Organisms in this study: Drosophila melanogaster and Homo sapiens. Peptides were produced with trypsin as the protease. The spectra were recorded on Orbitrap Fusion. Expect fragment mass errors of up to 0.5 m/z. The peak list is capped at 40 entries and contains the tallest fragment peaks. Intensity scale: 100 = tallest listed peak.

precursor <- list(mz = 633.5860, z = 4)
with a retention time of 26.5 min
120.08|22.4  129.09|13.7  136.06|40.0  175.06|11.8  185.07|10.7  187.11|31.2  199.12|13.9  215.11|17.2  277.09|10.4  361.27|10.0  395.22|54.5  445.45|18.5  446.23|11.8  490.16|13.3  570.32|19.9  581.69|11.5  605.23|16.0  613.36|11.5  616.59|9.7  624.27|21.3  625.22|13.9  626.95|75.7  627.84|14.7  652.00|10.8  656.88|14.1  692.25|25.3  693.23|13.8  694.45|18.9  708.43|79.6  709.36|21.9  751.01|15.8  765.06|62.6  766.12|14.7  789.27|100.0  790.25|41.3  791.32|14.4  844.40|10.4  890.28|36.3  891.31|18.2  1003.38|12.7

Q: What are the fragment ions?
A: y(1) +R (175.06) | y(4) +ESV (490.16) | y(5) +D (605.23) | y(6) +S (692.25) | y(7) +P (789.27) | y(7)++ (395.22) | y(8) +T (890.28) | y(9) +I (1003.38) | b(5) (624.27) | b(10)++ (570.32) | b(11)++ +I (626.95) | b(12)++ +Y (708.43) | b(13)++ +L (765.06) | b(15)+++ +IT (581.69) | b(6)++ or y(3) (361.27) | Imm-Y (136.06) | y(6) isotope (693.23) | y(7) isotope (790.25) | y(8) isotope (891.31)

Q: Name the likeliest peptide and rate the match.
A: KREPLPTMDAIYLITPSDESVR
P(correct): 0.99
Next best: n/a

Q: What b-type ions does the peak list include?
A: b5, b10, b11, b12, b13 and b15.

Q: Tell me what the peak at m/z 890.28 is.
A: For m/z 890.28, the assignment is y(8): the last 8 residues (TPSDESVR), charge 1+.

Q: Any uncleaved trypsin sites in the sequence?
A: Missed sites: 2, after K1 and R2.

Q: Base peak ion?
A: Peak at m/z 789.27, assigned y(7): the last 7 residues (PSDESVR), charge 1+.